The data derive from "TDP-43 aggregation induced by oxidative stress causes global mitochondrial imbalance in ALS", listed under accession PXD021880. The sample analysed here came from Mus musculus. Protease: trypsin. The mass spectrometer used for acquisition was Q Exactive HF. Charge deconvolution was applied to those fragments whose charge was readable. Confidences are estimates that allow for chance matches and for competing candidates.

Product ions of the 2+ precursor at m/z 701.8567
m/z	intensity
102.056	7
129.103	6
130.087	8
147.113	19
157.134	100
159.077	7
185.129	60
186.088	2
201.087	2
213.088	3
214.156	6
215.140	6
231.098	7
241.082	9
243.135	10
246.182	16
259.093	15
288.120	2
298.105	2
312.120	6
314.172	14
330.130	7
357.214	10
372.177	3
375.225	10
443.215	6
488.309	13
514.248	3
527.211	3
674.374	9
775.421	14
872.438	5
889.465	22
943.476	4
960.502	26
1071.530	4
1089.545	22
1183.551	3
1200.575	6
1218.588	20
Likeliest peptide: ALEEANTE[Carbamidomethyl]LEVK
Assignment confidence: 0.90
Next best: none found
Modifications: carbamidomethylation on E8; Elemental formula: C59H99N15O24; Calculated monoisotopic mass: 1401.6987 Da; Error: +0.1 ppm; Bonds covered: 10 of 11; Residues the ladder does not order: A1-L2
Fragment assignments:
102.056	7	imm. E
129.103	6	y1-H2O
130.087	8	y1-NH3
147.113	19	y1
157.134	100	a2
159.077	7	unassigned
185.129	60	b2
186.088	2	int AN
201.087	2	int EA
213.088	3	unassigned
214.156	6	unassigned
215.140	6	int LE-CO
231.098	7	int EE-CO
241.082	9	int EE-H2O
243.135	10	int LE
246.182	16	y2
259.093	15	int EE
288.120	2	int TE[Carbamidomethyl]
298.105	2	unassigned
312.120	6	int EEA-H2O
314.172	14	b3
330.130	7	int EEA
357.214	10	y3-H2O
372.177	3	int LEE
375.225	10	y3
443.215	6	b4
488.309	13	y4
514.248	3	b5
527.211	3	unassigned
674.374	9	y5
775.421	14	y6
872.438	5	y7-NH3
889.465	22	y7
943.476	4	y8-NH3
960.502	26	y8
1071.530	4	y9-H2O
1089.545	22	y9
1183.551	3	unassigned
1200.575	6	y10-H2O
1218.588	20	y10